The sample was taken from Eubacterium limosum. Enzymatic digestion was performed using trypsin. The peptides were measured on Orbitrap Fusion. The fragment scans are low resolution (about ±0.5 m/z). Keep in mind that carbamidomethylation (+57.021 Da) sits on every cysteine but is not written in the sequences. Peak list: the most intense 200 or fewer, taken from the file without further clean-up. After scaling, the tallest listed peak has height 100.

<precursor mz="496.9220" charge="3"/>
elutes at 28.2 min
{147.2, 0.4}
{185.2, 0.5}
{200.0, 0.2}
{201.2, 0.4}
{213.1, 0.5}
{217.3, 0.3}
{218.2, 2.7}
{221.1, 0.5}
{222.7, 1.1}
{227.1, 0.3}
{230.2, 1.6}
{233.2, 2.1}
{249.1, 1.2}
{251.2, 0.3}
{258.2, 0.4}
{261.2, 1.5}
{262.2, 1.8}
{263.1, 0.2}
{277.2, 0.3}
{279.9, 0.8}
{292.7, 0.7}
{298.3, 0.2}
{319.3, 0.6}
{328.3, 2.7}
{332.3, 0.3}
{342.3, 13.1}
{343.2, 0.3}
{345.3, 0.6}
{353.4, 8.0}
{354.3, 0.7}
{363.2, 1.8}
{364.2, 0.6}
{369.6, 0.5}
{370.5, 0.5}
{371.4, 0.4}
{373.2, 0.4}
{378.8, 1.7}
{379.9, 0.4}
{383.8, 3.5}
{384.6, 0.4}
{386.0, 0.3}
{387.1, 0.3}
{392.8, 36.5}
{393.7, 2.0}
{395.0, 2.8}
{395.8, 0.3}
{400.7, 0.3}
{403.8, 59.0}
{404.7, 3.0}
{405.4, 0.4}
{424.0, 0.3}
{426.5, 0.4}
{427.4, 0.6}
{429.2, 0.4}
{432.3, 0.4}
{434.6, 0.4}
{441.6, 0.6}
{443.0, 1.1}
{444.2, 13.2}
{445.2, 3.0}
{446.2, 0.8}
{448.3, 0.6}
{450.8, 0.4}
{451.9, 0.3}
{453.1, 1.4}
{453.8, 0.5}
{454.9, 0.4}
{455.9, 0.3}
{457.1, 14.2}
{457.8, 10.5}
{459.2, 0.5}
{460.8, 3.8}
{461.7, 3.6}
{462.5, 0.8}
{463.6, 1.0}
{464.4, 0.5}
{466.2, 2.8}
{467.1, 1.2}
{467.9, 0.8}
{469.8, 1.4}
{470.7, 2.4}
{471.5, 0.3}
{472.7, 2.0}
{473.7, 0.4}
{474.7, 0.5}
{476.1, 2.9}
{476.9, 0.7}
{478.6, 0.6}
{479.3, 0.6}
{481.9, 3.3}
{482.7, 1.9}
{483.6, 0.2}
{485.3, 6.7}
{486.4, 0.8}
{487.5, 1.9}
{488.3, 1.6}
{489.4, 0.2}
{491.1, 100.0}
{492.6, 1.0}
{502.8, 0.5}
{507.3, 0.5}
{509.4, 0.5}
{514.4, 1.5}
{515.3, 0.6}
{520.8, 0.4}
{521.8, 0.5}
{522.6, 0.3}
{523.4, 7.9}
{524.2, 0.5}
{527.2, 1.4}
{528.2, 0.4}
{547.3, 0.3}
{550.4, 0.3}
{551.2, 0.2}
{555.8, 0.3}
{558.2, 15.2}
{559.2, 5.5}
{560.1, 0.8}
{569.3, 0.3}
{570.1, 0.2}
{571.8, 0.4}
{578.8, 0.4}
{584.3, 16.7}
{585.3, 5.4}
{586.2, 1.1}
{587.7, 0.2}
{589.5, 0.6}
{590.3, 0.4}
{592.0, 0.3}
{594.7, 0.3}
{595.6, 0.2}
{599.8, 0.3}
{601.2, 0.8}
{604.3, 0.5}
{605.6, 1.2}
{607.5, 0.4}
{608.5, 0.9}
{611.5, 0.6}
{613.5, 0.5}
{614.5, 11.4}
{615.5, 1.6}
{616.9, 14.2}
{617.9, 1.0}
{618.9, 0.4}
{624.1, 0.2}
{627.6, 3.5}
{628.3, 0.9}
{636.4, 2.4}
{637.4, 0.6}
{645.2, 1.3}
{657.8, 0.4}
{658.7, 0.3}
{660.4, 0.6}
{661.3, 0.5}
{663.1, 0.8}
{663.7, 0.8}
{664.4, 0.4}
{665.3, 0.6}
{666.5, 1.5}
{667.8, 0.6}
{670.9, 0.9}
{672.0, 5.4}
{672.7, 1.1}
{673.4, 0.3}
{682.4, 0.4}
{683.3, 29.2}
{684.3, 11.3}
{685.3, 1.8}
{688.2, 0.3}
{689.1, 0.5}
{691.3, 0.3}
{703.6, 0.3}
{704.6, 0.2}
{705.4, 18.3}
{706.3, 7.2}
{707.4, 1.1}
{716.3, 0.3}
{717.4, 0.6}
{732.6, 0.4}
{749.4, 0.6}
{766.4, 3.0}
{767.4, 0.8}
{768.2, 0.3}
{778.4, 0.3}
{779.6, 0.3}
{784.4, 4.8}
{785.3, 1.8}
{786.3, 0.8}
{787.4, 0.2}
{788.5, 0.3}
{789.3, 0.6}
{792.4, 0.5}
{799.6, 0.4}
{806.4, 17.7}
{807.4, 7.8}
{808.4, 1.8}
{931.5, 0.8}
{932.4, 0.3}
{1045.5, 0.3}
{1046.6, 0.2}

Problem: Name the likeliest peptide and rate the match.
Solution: {"HIFEGVTFNPEAK": 0.99}

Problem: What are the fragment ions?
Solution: 218.2: y2, 444.2: y4, 558.2: y5, 705.4: y6, 353.4: y6(2+), 806.4: y7, 403.8: y7(2+), 481.9: y9(2+), 584.3: b5, 683.3: b6, 342.3: b6(2+), 784.4: b7, 392.8: b7(2+), 466.2: b8(2+), 523.4: b9(2+), 636.4: b11(2+), 672.0: b12(2+), 766.4: b7-18, 383.8: b7-18(2+), 457.1: b8-18(2+), 491.1: parent-18(3+), 445.2: y4 M+1, 559.2: y5 M+1, 585.3: b5 M+1, 684.3: b6 M+1, 706.3: y6 M+1, 767.4: b7-18 M+1, 785.3: b7 M+1, 807.4: y7 M+1

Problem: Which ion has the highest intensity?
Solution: It is parent-18(3+) at m/z 491.1: the whole peptide after loss of water.

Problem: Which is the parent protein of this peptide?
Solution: Sulfite reductase subunit C (asrC, A0AAC9QX12), residues 302 to 314 (other genes whose proteins hold it: 1).

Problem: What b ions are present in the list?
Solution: b5, b6, b7, b8, b9, b11 and b12.

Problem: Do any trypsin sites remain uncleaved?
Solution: Count: 0.